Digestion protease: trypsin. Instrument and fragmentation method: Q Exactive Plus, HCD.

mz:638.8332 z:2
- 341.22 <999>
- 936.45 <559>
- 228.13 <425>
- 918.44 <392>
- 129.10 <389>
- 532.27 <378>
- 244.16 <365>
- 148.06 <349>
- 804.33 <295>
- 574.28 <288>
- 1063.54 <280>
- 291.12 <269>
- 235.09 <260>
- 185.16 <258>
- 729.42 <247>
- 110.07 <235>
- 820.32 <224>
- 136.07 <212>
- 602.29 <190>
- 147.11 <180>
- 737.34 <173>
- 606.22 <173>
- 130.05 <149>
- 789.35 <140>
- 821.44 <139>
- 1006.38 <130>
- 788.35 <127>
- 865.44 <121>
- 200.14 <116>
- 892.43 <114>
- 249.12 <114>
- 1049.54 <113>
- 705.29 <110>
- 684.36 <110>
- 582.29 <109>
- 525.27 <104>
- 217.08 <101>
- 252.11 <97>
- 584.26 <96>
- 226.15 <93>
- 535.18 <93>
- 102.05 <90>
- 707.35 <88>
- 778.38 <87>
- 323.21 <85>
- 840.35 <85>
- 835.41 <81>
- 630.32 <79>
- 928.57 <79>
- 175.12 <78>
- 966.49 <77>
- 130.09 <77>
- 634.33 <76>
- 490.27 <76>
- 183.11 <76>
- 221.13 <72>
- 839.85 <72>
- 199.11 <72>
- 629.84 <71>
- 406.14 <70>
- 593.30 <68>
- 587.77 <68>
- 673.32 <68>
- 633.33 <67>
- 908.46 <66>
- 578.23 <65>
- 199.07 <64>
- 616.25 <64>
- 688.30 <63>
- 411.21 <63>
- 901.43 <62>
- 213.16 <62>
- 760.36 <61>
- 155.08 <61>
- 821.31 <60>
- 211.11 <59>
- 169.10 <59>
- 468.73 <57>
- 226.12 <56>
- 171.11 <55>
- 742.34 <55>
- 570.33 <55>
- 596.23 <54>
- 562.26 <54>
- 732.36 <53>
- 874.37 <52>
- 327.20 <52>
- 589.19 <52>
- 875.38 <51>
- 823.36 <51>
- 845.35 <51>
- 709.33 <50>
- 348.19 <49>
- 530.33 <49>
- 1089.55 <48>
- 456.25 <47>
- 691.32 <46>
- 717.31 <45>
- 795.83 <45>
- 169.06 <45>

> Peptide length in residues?
A total of 12 residues.

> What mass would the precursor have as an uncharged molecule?
1275.652 Da. Working: subtract the proton mass 1.00728 from the m/z, then multiply by 2.

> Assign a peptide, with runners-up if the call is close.
LNIDHNAGTPPK
Confidence: confident

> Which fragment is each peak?
341.22 b3, 936.45 b9, 228.13 b2, 918.44 b9-H2O, 129.10 y1-H2O, 244.16 y2, 110.07 imm H, 147.11 y1, 200.14 a2, 1049.54 y10, 684.36 y7, 582.29 y11^2, 525.27 y10^2, 226.15 y2-H2O, 707.35 b6, 778.38 b7, 323.21 b3-H2O, 835.41 b8, 630.32 precursor-NH3^2, 130.09 y1-NH3, 629.84 precursor-H2O^2, 593.30 b5, 908.46 a9, 411.21 y8^2, 211.11 b2-NH3, 468.73 b9^2, 570.33 y6, 456.25 b4

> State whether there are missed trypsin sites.
None.